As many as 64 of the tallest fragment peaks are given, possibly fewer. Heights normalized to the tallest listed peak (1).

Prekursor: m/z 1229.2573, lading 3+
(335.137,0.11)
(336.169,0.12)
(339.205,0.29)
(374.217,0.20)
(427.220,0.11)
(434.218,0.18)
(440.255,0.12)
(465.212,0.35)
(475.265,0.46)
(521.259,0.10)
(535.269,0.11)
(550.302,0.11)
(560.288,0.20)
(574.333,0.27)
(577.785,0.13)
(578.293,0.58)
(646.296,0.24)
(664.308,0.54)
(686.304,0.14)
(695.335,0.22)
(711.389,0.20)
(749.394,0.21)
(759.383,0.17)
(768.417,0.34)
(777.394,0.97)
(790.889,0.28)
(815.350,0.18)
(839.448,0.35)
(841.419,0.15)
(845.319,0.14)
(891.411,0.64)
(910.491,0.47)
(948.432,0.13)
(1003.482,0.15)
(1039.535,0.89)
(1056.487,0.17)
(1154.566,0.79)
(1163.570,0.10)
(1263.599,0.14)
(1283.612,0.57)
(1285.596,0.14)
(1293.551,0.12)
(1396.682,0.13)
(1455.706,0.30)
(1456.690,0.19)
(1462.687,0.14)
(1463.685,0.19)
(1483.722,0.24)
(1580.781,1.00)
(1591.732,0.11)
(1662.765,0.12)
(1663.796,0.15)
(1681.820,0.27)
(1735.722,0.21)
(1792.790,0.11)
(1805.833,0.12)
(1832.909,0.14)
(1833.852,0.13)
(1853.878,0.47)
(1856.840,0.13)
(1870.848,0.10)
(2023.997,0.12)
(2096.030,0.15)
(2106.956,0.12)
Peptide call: AQPHTEIPEGTTAEEAGIGDTPSLEDEAAGHVTQAR
Probability correct: 99%
Other possibilities: none
Mass error: +9.8 ppm
Cleavages seen: 23 of 35
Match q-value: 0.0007
Source protein: Isoform Tau-C of Microtubule-associated protein tau (MAPT, P10636-5)
Position in protein: 91-126
Organism: Homo sapiens
Termini: one end was not made by the enzyme
Explained peaks: 336.17 internal-PHT; 374.22 y3; 427.22 internal-PSLE; 434.22 b4; 465.21 internal-PHTE; 475.27 y4; 535.27 b5; 574.33 y5; 577.79 y11^2; 578.29 internal-PHTEI; 646.30 b6-H2O; 664.31 b6; 711.39 y6; 749.39 a7; 759.38 b7-H2O; 768.42 y7; 777.39 b7; 790.89 y15^2; 839.45 y8; 841.42 y16^2; 910.49 y9; 1003.48 b9; 1039.54 y10; 1154.57 y11; 1283.61 y12; 1396.68 y13; 1462.69 b14; 1463.69 b14+i; 1483.72 y14; 1580.78 y15; 1591.73 b15; 1662.77 b16; 1663.80 y16-H2O; 1681.82 y16; 1853.88 y18; 2024.00 y20

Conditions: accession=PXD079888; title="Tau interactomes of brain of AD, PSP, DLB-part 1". The sample derives from Homo sapiens. Sample conditions: material: postmortem brain; clinical group: progressive supranuclear palsy; treatment: pull-down with T18 anti-misfolded tau antibody. enzyme=trypsin. The measurements used Q Exactive as the mass spectrometer and HCD for fragmentation.